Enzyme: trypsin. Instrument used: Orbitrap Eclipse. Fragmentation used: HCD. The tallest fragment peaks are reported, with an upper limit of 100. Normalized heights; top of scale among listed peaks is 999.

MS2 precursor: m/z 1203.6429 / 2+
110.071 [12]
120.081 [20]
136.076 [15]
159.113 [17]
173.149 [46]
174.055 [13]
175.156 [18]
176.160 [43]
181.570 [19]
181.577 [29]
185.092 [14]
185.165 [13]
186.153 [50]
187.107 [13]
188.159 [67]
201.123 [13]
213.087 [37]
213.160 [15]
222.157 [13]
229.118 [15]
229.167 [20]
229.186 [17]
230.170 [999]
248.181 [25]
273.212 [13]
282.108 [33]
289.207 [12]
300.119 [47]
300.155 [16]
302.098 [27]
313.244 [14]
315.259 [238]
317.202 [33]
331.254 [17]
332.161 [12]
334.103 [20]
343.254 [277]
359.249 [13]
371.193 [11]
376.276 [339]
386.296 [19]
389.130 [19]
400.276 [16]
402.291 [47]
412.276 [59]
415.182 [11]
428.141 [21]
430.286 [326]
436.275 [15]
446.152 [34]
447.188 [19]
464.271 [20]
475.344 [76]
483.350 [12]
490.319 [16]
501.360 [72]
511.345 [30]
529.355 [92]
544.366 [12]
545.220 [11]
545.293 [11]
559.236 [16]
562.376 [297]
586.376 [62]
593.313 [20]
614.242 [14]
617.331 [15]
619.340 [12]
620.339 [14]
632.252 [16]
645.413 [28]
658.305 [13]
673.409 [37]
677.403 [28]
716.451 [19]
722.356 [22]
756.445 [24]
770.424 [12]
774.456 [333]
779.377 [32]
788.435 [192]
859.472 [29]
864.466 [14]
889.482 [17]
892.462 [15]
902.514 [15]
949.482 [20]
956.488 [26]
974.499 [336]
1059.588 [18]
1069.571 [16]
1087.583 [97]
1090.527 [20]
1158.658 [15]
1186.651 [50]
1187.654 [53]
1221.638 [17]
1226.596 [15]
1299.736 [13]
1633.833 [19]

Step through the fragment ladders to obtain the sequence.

With a charge of 2+, the precursor at m/z 1203.6429 amounts to 2405.271 Da as a neutral molecule.

y series, reading in from the C-terminus, initial value water plus a proton (19.018):
y1 376.276: +357.258 = K(+229.16)
y2 475.344: +99.068 = V
y3 562.376: +87.032 = S
y4 677.403: +115.027 = D
y5 774.456: +97.053 = P
y6 889.482: +115.026 = D
End of the y ladder to MH+: 1516.80 = residues not identified by this step

b ladder, starting at 1.007 for a proton, read from the N-terminus:
b1 343.254: +342.247 = L/I with the terminal +229.16
b2 430.286: +87.032 = S
b3 529.355: +99.069 = V
b4 586.376: +57.021 = G
b5 673.409: +87.033 = S
b6 788.435: +115.026 = D
b7 859.472: +71.037 = A
b8 974.499: +115.027 = D
b9 1087.583: +113.084 = L/I
b10 1186.651: +99.068 = V
b11 1299.736: +113.085 = L/I

Given the precursor mass, the b ion at 1299.736 and the y ion at 889.482 break bonds that are 218.07 apart: a gap, perhaps A + M(+15.99), or M + S

Sequence with mass gaps: [+229.1629]-LSVGSDADLVL[218.07 Da]DPDSVK[+229.1629]. L is written for L/I.

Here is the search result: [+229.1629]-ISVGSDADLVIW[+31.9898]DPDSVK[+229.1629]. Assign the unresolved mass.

The gap of 218.07 is W[+31.9898], calculated 218.069.
Its calculated mass is 2405.273 Da, and the precursor gives 2405.271.

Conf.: very likely
Fragment annotation:
ion	m/z
int. SV-CO	159.113
int. DP-CO	185.092
int. LV-CO	185.165
int. SV	187.107
int. DL-CO	201.123
int. DP	213.087
int. LV	213.160
int. DL	229.118
intact tag	230.170
int. PDS-H2O	282.108
int. PDS	300.119
int. ADL	300.155
int. DAD	302.098
a1+	315.259
int. IW[+31.9898]	332.161
int. W[+31.9898]D	334.103
b1+	343.254
y1-NH3+	359.249
y1+	376.276
int. SDAD	389.130
a2+	402.291
b2-H2O+	412.276
int. DADL	415.182
b2+	430.286
int. IW[+31.9898]D	447.188
y2+	475.344
a3+	501.360
b3-H2O+	511.345
b3+	529.355
y3-H2O+	544.366
y3+	562.376
b4+	586.376
a5+	645.413
b5+	673.409
y4+	677.403
y5-H2O+	756.445
b6-H2O+	770.424
y5+	774.456
b6+	788.435
b7+	859.472
y6+	889.482
b8-H2O+	956.488
b8+	974.499
a9+	1059.588
b9-H2O+	1069.571
b9+	1087.583
y7-NH3+	1090.527
a10+	1158.658
b10+	1186.651
b10+ M+1	1187.654
b11+	1299.736